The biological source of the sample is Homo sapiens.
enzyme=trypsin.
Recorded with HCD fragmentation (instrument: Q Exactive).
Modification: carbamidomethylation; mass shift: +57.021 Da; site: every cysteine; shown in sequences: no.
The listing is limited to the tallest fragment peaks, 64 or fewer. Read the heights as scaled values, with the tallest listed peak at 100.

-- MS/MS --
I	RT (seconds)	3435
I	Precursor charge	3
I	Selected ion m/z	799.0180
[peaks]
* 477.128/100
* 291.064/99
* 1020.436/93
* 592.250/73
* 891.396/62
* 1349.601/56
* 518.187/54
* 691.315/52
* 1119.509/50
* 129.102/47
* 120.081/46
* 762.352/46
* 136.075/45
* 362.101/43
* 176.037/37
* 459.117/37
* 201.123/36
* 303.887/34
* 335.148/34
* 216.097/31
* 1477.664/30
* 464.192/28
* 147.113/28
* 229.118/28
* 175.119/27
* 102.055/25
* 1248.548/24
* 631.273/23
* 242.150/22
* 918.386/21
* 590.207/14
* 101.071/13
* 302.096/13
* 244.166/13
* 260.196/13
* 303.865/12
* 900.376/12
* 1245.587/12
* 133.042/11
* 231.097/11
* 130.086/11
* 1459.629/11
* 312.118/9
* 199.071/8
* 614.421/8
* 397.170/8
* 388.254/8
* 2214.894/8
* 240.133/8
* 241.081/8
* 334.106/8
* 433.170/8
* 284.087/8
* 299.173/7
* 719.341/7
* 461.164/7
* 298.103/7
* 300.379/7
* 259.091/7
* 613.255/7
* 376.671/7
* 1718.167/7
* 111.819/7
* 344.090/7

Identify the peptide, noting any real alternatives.
[+27.9949]-M[+15.9949]DADLSQLQTEVEEAVQECR
Match probability: 90%

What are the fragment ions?
* 175.12 = y1
* 335.15 = y2
* 464.19 = y3
* 592.25 = y4
* 691.32 = y5
* 762.35 = y6
* 891.40 = y7
* 1020.44 = y8
* 1119.51 = y9
* 1248.55 = y10
* 1349.60 = y11
* 1477.66 = y12
* 176.04 = b1
* 291.06 = b2
* 362.10 = b3
* 477.13 = b4
* 590.21 = b5
* 918.39 = b8
* 1459.63 = y12-H2O
* 298.10 = b3-CH4SO
* 344.09 = b3-H2O
* 459.12 = b4-H2O
* 900.38 = b8-H2O
* 334.11 = a3
* 201.12 = int LS
* 216.10 = int SQ
* 229.12 = int DL
* 231.10 = int TE
* 241.08 = int EE-H2O
* 242.15 = int QL
* 259.09 = int EE
* 299.17 = int AVQ
* 302.10 = int DAD
* 101.07 = Imm-Q
* 102.06 = Imm-E
* 133.04 = Imm-C(cam)

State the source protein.
Myosin-7 (MYH7, P12883), residues 1730 to 1749.